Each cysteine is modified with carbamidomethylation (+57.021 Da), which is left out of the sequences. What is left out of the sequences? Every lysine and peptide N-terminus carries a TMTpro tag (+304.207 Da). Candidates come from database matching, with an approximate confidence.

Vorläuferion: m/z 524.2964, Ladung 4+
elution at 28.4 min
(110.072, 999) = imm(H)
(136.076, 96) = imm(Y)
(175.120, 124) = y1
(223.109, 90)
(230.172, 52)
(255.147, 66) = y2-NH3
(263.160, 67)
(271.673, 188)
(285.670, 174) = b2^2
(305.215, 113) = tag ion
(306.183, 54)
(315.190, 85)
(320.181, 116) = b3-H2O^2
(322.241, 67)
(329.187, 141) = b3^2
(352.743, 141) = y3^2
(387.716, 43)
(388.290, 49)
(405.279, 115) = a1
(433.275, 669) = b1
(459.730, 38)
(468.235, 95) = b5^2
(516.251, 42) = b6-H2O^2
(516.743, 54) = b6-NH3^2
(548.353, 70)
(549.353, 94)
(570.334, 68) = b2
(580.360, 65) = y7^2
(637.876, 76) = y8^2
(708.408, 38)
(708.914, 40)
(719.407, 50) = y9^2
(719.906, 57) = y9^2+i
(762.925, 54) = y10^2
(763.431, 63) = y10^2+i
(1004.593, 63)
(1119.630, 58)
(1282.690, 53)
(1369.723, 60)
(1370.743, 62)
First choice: QHSYDNILDKPR
How sure: 0.99
Modifications: only the fixed ones | Cleavages seen: 7 of 11 | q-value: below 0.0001 | Taxon: Mus musculus | Order not fixed by the main ion series: N6-D9, K10-P11

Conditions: organism=Mus musculus. Sample details: material: medial prefrontal cortex. Protease for the digest: trypsin. These spectra were measured on Orbitrap Fusion Lumos.